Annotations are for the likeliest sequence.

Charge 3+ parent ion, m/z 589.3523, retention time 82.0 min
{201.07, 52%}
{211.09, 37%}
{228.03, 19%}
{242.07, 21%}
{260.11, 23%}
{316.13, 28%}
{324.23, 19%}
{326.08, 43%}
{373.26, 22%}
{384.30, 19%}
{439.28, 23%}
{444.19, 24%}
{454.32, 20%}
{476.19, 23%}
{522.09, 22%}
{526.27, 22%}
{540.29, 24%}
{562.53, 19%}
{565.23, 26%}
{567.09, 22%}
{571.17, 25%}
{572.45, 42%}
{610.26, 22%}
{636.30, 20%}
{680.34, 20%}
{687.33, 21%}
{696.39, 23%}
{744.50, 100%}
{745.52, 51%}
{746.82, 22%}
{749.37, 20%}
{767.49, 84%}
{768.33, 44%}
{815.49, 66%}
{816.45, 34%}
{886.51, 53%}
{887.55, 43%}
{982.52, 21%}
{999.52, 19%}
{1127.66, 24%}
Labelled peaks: 260.11 is y2, 373.26 is y3, 687.33 is y6, 744.50 is y7, 815.49 is y8, 886.51 is y9, 444.19 is y9²⁺, 999.52 is y10, 1127.66 is y12, 201.07 is b2, 316.13 is b3, 526.27 is b5, 696.39 is b7, 767.49 is b8, 384.30 is b8²⁺, 476.19 is b10²⁺, 540.29 is b12²⁺, 454.32 is y4-H2O, 749.37 is b8-H2O, 745.52 is y7+i, 768.33 is b8+i, 816.45 is y8+i
Best candidate: SLDPLIGAIAAGNTVLLK (0.99)
Modified residues: none
Molecular formula: C80H140N20O24
Matched intensity: 63%
Bonds covered: 12 of 17
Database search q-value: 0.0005
Specificity: one end was not made by the enzyme
Residues whose order the peaks leave open: S1-L2, P4-L5, N13-V15, L17-K18

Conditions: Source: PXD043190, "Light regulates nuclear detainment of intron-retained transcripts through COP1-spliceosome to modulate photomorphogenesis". The sample material stems from Arabidopsis thaliana. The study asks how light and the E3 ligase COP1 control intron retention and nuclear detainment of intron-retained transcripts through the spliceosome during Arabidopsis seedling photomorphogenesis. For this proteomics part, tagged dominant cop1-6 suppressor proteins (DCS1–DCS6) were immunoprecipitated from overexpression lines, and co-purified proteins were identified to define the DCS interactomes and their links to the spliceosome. Conditions of this sample: genotype: DCS5 overexpression (YFP tag); treatment: immunoprecipitation bait DCS5 (YFP tag). Digested with trypsin. Instrument = Orbitrap Fusion; fragmentation = HCD. Fragments were measured at unit resolution, so match them within 0.5 m/z.